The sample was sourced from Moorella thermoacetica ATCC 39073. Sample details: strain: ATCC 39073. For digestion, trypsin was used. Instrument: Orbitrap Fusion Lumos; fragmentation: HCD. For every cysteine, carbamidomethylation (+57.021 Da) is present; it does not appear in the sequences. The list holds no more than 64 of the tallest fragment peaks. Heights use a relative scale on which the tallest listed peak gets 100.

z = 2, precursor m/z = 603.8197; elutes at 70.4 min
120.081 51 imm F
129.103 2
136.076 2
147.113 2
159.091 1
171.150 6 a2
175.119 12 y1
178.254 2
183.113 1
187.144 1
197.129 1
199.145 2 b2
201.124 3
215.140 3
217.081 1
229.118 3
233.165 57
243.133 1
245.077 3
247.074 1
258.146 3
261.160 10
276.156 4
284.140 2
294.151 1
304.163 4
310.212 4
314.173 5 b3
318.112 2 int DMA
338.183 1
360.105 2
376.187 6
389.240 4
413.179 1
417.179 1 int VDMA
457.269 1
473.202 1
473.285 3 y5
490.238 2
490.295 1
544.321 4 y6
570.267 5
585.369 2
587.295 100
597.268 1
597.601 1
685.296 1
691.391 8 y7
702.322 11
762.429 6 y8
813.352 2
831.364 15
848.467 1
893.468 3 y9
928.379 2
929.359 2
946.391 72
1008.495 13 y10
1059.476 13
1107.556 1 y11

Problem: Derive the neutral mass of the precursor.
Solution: (m/z − 1.00728) × 2 = 1205.625 Da.

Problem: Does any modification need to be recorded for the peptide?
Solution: No modifications to list.

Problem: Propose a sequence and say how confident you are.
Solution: VVDMAFAGGLAR
Assignment confidence: secure
Also possible: n/a
Likely co-fragmented peptide: FLDEDPWER (2+), giving 261.160 (b2), 304.163 (y2), 376.187 (b3), 490.238 (y3), 587.295 (y4), 702.322 (y5), 831.364 (y6), 946.391 (y7), 1059.476 (y8)